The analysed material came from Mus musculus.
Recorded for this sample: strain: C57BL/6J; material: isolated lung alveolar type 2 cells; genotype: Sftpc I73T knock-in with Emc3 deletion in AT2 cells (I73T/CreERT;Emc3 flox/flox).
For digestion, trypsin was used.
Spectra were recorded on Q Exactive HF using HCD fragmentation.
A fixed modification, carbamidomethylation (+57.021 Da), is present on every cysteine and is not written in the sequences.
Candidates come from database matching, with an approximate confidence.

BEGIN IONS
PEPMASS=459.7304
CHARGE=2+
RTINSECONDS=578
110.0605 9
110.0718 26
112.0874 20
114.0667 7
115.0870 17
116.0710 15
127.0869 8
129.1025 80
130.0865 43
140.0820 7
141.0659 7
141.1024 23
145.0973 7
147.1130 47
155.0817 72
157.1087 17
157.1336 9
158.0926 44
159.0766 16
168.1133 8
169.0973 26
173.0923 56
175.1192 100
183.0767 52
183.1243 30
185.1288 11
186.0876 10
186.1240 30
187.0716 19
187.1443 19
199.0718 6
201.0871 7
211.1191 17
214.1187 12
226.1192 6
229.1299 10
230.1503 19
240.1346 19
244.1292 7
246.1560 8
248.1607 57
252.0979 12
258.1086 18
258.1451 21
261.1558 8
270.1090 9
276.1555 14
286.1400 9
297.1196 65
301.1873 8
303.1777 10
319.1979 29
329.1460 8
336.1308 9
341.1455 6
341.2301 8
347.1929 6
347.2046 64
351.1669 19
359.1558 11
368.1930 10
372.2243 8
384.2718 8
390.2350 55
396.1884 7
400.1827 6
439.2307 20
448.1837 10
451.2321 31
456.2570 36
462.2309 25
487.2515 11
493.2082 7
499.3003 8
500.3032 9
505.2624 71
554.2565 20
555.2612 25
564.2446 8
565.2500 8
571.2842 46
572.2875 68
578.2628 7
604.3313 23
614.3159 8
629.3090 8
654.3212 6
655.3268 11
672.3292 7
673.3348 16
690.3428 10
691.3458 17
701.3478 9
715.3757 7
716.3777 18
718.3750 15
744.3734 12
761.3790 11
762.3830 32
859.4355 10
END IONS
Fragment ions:
m/z 147.1130: y1
m/z 248.1607: y2
m/z 319.1979: y3
m/z 390.2350: y4
m/z 505.2624: y5
m/z 604.3313: y6
m/z 718.3750: y7
m/z 201.0871: b2
m/z 129.1025: y1-H2O
m/z 130.0865: y1-NH3
m/z 230.1503: y2-H2O
m/z 301.1873: y3-H2O
m/z 372.2243: y4-H2O
m/z 487.2515: y5-H2O
m/z 244.1292: y5-H2O²⁺
m/z 701.3478: y7-NH3
m/z 183.0767: b2-H2O
m/z 297.1196: b3-H2O
m/z 396.1884: b4-H2O
m/z 173.0923: a2
m/z 258.1086: internal-DAA
m/z 286.1400: internal-VDA
m/z 329.1460: internal-NVD
m/z 359.1558: internal-DAAT
m/z 400.1827: internal-ANVD
Assignment: EANVDAATK
Assignment confidence: 99%
Modified residues: none
Mass error: +0.9 ppm
Matched intensity: 35%
Backbone bonds with an ion: 7 of 8
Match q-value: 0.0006
Neutral mass: 917.446 Da
Stretches of unproven order: E1-A2